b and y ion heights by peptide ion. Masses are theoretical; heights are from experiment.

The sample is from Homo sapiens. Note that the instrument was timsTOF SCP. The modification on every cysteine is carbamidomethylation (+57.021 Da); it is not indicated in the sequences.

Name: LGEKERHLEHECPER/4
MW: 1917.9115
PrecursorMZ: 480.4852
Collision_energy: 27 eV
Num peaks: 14
279.150 100 b5++
304.162 66 y2+
401.214 43 y3+
414.177 48 y6++
557.293 54 b5+
561.245 45 y4+
615.323 40 b10++
679.844 60 b11++
690.288 42 y5+
746.341 49 y11++
810.389 34 y12++
827.346 36 y6+
850.453 61 b7+
1092.580 20 b9+

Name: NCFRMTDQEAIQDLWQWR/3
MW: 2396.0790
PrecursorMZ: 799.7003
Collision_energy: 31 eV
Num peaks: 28
275.081 13 b2+
338.172 33 y4++
361.198 47 y2+
422.149 33 b3+
463.186 4 b7++
489.257 32 y3+
516.257 4 y7++
527.216 58 b8++
572.799 11 y8++
578.250 20 b4+
591.737 100 b9++
608.317 38 y9++
627.255 76 b10++
675.336 28 y4+
683.798 31 b11++
709.291 12 b5+
788.420 21 y5+
805.340 30 b13++
810.339 14 b6+
903.447 39 y6+
925.365 17 b7+
954.922 17 b15++
1031.506 34 y7+
1053.424 12 b8+
1144.590 11 y8+
1182.467 4 b9+
1253.504 4 b10+
1366.588 10 b11+

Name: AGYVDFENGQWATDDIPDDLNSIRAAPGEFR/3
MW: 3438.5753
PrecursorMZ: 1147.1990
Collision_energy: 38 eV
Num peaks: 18
292.129 44 b3+
391.198 48 b4+
452.243 100 y8++
506.225 81 b5+
508.785 59 y9++
552.301 67 y10++
605.304 95 y5+
609.323 61 y11++
653.293 78 b6+
676.341 10 y6+
723.378 89 y13++
747.378 68 y7+
782.336 75 b7+
829.418 58 y15++
896.378 27 b8+
1000.987 49 y18++
1081.458 55 b10+
1394.152 88 y25++

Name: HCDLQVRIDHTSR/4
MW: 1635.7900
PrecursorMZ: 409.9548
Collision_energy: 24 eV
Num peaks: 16
262.151 32 y2+
298.097 45 b2+
363.199 43 y3+
377.171 52 b6++
413.124 78 b3+
492.273 100 y8++
500.258 69 y4+
526.208 50 b4+
556.302 66 y9++
569.277 55 b9++
612.844 60 y10++
615.284 53 y5+
654.266 28 b5+
670.357 58 y11++
728.369 18 y6+
753.335 18 b6+

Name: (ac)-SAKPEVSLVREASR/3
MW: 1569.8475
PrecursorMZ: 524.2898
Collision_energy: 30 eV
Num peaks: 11
333.188 8 y3+
359.204 2 y6++
426.235 19 b4+
462.231 14 y4+
477.269 10 b9++
508.796 20 y9++
573.317 23 y10++
621.844 100 y11++
654.346 8 b6+
685.891 7 y12++
721.410 7 y13++

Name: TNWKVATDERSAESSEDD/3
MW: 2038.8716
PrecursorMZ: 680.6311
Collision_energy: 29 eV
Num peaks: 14
216.098 58 b2+
249.072 68 y2+
402.177 100 b3+
465.146 74 y4+
530.272 8 b4+
552.178 62 y5+
601.302 70 b10++
629.341 79 b5+
700.378 10 b6+
744.857 64 b13++
788.374 78 b14++
831.890 96 b15++
896.411 79 b16++
953.924 95 b17++